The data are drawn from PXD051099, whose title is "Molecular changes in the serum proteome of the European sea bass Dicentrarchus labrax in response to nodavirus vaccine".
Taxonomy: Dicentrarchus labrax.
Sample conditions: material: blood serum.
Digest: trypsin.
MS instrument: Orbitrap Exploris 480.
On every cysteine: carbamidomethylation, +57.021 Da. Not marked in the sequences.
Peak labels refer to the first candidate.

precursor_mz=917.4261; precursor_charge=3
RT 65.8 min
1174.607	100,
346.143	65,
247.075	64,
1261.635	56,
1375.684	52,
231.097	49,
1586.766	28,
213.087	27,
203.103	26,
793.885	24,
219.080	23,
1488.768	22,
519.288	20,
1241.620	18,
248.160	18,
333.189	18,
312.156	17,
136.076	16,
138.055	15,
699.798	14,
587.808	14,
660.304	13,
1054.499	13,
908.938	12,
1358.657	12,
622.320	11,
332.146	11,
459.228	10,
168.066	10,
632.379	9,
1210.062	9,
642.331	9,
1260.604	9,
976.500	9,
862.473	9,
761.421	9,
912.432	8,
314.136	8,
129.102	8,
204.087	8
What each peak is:
248.160 y2
1260.604 y9
1586.766 y13
793.885 y13^2
908.938 y15^2
1054.499 y17^2
1210.062 y20^2
231.097 b2
332.146 b3
129.102 y1-H2O
213.087 b2-H2O
314.136 b3-H2O
203.103 a2
312.156 internal-PDV
136.076 immonium Y
Peptide matches:
- TETPDVYQTQ[Deamidated]PGATHTYYWYVTK | fair
- TETPDVYQ[Deamidated]TQPGATHTYYWYVTK | speculative